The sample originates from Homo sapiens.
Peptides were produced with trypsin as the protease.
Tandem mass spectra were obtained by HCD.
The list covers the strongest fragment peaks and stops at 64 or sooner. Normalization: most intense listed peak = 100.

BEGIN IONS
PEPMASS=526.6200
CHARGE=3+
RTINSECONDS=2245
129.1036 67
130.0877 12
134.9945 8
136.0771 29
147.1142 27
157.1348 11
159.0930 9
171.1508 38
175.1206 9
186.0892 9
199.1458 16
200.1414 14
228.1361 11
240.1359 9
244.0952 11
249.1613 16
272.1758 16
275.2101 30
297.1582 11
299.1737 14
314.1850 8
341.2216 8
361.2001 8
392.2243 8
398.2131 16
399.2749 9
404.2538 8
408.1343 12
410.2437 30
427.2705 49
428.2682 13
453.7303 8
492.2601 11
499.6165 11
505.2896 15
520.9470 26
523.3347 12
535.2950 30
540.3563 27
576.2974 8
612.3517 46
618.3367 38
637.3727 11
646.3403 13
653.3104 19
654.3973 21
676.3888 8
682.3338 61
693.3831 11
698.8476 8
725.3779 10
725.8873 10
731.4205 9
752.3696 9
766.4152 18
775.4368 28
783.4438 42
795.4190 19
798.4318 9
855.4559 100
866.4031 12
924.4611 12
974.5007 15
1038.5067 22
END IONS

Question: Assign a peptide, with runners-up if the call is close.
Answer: KANLINELM(ox)MEKK
Confidence: strong

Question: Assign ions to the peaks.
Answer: 147.1142 = y1, 275.2101 = y2, 404.2538 = y3, 535.2950 = y4, 682.3338 = y5, 795.4190 = y6, 398.2131 = y6 2+, 924.4611 = y7, 1038.5067 = y8, 576.2974 = y9 2+, 725.3779 = y12 2+, 200.1414 = b2, 314.1850 = b3, 427.2705 = b4, 540.3563 = b5, 654.3973 = b6, 783.4438 = b7, 392.2243 = b7 2+, 129.1036 = y1-H2O, 130.0877 = y1-NH3, 618.3367 = y5-CH4SO, 731.4205 = y6-CH4SO, 453.7303 = y7-H2O 2+, 974.5007 = y8-CH4SO, 693.3831 = y12-CH4SO 2+, 297.1582 = b3-NH3, 410.2437 = b4-NH3, 637.3727 = b6-NH3, 766.4152 = b7-NH3, 399.2749 = a4, 505.2896 = precursor-CH4SO 3+, 520.9470 = precursor-NH3 3+, 186.0892 = int. AN, 228.1361 = int. NL, 244.0952 = int. NE, 299.1737 = int. ANL, 341.2216 = int. NLI

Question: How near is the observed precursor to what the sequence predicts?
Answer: The deviation from the calculated m/z of 526.6178 is +4.1 ppm.

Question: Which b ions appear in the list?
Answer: b2, b3, b4, b5, b6 and b7.

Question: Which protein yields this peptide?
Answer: Protein phosphatase 1E (PPM1E, Q8WY54), residues 599 to 611.

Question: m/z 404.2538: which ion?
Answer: For m/z 404.2538, the assignment is y3: the last 3 residues (EKK), charge 1+.